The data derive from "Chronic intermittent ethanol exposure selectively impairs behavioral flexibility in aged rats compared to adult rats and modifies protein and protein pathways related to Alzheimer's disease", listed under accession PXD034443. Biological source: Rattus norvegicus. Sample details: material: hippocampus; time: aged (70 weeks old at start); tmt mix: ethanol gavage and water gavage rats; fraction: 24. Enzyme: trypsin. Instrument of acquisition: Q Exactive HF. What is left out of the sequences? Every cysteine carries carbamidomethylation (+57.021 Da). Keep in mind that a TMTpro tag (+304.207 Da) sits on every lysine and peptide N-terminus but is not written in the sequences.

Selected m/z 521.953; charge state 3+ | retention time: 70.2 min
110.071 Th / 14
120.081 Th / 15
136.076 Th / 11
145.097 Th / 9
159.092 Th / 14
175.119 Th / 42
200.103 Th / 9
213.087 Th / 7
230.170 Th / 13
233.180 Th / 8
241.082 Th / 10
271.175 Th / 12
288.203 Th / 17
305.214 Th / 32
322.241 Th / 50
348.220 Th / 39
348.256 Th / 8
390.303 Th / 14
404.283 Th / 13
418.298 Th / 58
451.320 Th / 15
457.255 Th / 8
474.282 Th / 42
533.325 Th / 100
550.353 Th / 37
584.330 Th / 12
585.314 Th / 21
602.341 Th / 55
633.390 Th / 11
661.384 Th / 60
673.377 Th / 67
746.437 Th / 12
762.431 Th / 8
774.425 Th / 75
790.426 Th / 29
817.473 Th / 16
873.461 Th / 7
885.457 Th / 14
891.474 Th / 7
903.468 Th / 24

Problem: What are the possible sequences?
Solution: LDQETAQWLR - secure

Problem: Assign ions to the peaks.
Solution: 175.119 (y1); 288.203 (y2); 474.282 (y3); 602.341 (y4); 673.377 (y5); 774.425 (y6); 903.468 (y7); 418.298 (b1); 533.325 (b2); 661.384 (b3); 790.426 (b4); 891.474 (b5); 271.175 (y2-17); 457.255 (y3-17); 584.330 (y4-18); 585.314 (y4-17); 885.457 (y7-18); 873.461 (b5-18); 390.303 (a1); 633.390 (a3); 762.431 (a4); 200.103 (internal-AQ); 159.092 (immonium W); 305.214 (tag ion)

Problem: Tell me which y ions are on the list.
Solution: y1, y2, y3, y4, y5, y6 and y7.